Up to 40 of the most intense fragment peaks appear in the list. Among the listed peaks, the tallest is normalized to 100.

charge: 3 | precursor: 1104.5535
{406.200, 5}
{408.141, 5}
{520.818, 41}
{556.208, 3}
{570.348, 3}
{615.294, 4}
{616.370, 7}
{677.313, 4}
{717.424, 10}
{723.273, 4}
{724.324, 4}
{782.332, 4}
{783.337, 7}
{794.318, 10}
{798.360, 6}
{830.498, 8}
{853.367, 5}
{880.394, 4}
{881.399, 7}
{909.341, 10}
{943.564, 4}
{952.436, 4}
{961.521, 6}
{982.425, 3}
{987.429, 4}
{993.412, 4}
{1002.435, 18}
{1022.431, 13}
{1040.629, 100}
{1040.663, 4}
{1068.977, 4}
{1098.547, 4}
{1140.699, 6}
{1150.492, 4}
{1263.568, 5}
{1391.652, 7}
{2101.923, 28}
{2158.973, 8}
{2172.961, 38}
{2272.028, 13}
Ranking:
- IYEDSDADLQLQGFYDEVAVPLLTDIQLK (prob. 0.99)
Modifications: none
Molecular formula: C150H231N33O51
Calculated monoisotopic mass: 3310.6497 Da
Mass error: -3.3 ppm
Bonds covered: 15 of 28
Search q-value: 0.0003
Measured neutral mass: 3310.639 Da
Interpreted peaks:
mz,ion
1040.629,y9
520.818,y9²⁺
2172.961,b19
2101.923,b18
1022.431,b9
2272.028,b20
909.341,b8
717.424,y6
794.318,b7
830.498,y7
616.370,y5
1391.652,b12
408.141,internal YED
406.200,b3
1263.568,b11
943.564,y8
723.273,b6
1098.547,p-H2O³⁺
1150.492,b10
570.348,y10²⁺

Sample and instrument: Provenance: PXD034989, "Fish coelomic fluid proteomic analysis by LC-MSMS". Protein digestion was performed with trypsin. The data come from timsTOF Pro.